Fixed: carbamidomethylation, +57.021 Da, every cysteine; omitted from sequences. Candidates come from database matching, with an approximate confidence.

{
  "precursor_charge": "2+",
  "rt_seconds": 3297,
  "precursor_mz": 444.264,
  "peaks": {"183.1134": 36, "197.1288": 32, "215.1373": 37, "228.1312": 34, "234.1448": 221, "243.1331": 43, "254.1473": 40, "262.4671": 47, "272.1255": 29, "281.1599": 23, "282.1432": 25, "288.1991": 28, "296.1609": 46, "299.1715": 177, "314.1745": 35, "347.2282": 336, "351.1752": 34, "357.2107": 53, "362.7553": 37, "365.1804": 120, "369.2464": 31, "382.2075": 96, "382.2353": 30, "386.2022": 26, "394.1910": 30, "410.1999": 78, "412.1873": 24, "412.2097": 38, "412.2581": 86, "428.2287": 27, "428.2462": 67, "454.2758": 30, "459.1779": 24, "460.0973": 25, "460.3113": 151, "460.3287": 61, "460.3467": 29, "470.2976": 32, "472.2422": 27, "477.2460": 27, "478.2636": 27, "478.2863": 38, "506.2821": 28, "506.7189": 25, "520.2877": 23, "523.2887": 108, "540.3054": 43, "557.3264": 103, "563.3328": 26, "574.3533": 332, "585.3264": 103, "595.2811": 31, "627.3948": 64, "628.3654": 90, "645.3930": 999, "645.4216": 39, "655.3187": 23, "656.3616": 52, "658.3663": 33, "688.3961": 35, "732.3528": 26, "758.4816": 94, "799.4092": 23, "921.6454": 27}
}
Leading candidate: EIANILSK (confidence 99%)
Formula: C39H70N10O13; Share of listed intensity explained: 62%; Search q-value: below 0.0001; Taxon: Schizosaccharomyces pombe; Neutral mass: 886.513 Da
Fragment annotation: 234.1448 [y2 +SK]; 347.2282 [y3 +L]; 460.3113 [y4 +I]; 574.3533 [y5 +N]; 645.3930 [y6 +A]; 758.4816 [y7 +I]; 243.1331 [b2 +EI]; 314.1745 [b3 +A]; 557.3264 [y5-NH3]; 628.3654 [y6-NH3]; 296.1609 [b3-H2O]; 410.1999 [b4-H2O]; 523.2887 [b5-H2O]; 215.1373 [a2]; 299.1715 [internal-IAN]; 412.2581 [internal-IANI]

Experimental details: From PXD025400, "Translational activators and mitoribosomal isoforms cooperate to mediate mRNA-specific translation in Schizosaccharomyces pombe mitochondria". Biological source: Schizosaccharomyces pombe 927. Sample details: material: mitochondria; extract: anti-cMyc immunoprecipitate. Proteins were proteolysed with trypsin. The instrument in this experiment was timsTOF Pro.